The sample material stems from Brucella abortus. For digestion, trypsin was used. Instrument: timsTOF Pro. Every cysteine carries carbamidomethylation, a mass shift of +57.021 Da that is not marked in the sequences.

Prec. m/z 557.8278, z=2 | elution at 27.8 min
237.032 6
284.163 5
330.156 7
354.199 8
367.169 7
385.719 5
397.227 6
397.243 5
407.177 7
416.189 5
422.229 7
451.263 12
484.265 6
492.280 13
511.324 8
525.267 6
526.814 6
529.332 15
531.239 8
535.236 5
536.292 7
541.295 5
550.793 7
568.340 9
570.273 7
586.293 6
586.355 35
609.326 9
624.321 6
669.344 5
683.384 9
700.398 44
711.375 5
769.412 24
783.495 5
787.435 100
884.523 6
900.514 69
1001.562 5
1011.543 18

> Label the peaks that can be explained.
m/z 529.33: y5
m/z 586.36: y6
m/z 700.40: y7
m/z 787.44: y8
m/z 900.51: y9
m/z 1001.56: y10
m/z 511.32: y5-H2O
m/z 568.34: y6-H2O
m/z 769.41: y8-H2O
m/z 492.28: y10-H2O²⁺
m/z 397.24: b4-H2O

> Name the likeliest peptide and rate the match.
{"LTISNGPLTAK": "firm"}

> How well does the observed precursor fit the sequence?
From the calculated m/z, 557.8270, an error of +1.5 ppm follows.

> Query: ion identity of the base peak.
The peak at m/z 787.435 is the ion y8, which here means the last 8 residues (SNGPLTAK), charge 1+.